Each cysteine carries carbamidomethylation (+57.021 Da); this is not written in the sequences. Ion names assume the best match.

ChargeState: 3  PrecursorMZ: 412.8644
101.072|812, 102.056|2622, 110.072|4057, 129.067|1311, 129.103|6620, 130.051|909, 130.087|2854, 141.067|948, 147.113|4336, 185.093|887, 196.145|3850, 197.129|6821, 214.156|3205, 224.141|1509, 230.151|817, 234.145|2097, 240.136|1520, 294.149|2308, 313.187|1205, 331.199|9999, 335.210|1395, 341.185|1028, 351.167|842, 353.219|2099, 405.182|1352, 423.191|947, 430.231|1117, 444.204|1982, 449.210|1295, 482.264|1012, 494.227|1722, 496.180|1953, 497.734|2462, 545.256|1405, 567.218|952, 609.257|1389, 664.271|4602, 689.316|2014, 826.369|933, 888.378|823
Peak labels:
- a1, 101.072
- Imm-H, 110.072
- y1-H2O, 129.103
- y1-NH3, 130.087
- y1, 147.113
- internal-PS, 185.093
- a2, 214.156
- b2-H2O, 224.141
- y2, 234.145
- y3-H2O, 313.187
- y3, 331.199
- y7-NH3^2, 405.182
- b8-H2O^2, 444.204
- y8^2, 449.210
- internal-HDQD, 496.180
- y9^2, 497.734
- b10^2, 545.256
- internal-PAHDQD, 664.271
- y6, 689.316
- y7, 826.369
- b8-NH3, 888.378
Hits: {"QLPAHDQDPSK picked at isotope +1": "65%", "Q[+0.9840]LPAHDQDPSK": "25%", "QKLEEDAEM[+15.9949]K": "5%"}

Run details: The sample comes from Homo sapiens. Recorded for this sample: strain: HMEC; material: cell line. Proteins were proteolysed with trypsin. Ions fragmented via HCD.